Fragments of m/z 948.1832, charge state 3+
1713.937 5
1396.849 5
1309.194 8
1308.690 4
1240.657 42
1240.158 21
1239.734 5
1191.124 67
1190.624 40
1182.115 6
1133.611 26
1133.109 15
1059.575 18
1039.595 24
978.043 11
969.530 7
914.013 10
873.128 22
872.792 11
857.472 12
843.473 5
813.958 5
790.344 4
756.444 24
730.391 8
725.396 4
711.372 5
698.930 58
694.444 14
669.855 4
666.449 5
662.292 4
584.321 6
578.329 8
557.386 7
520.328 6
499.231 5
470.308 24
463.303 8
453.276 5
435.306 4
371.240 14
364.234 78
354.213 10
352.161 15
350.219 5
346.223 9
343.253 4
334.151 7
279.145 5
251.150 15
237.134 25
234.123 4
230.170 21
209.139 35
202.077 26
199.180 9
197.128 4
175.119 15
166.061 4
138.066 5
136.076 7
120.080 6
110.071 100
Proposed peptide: ILHVDFYQLSDDK(+229.16)PVIMEVPVR, secure, 99%
Mods: a TMT 6/10/11-plex tag on K13
Matched intensity: 88%
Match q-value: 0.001
Protein: Large ribosomal subunit protein bL25 (rplY, A0A1Z3W7D0)
Neutral mass: 2841.528 Da
Stretches of unproven order: P14-V15, M17-E18, P20-V21
Peak labels: 110.071 immonium H, 120.080 immonium F, 136.076 immonium Y, 175.119 y(1), 197.128 internal PV, 199.180 a(2), 209.139 internal HV-CO, 230.170 intact tag, 237.134 internal HV, 251.150 internal LH, 346.223 b(3)-H2O, 350.219 internal LHV, 352.161 internal HVD, 354.213 y(3)-NH3, 364.234 b(3), 371.240 y(3), 435.306 a(4), 453.276 y(4)-NH3, 463.303 b(4), 470.308 y(4), 499.231 internal HVDF, 578.329 b(5), 698.930 y(10)^2+, 725.396 b(6), 730.391 y(6), 756.444 y(11)^2+, 813.958 y(12)^2+, 843.473 y(7), 857.472 y(13)^2+, 872.792 y(20)^3+, 873.128 y(20)^3+ 13C, 914.013 y(14)^2+, 969.530 y(15)-NH3^2+, 978.043 y(15)^2+, 1039.595 y(9), 1059.575 y(16)^2+, 1133.109 y(17)^2+, 1133.611 y(17)^2+ 13C, 1182.115 y(18)-NH3^2+, 1190.624 y(18)^2+, 1191.124 y(18)^2+ 13C, 1240.158 y(19)^2+, 1240.657 y(19)^2+ 13C, 1308.690 y(20)^2+, 1309.194 y(20)^2+ 13C, 1396.849 y(10), 1713.937 y(13)

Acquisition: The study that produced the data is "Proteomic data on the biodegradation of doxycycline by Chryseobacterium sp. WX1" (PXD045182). Origin (species): Chryseobacterium sp. P567. Conditions of this sample: strain: WX1; material: cells; time: 24 h; medium: doxycycline degradation medium. The digest was prepared with trypsin. Setup: Orbitrap Exploris 480, HCD.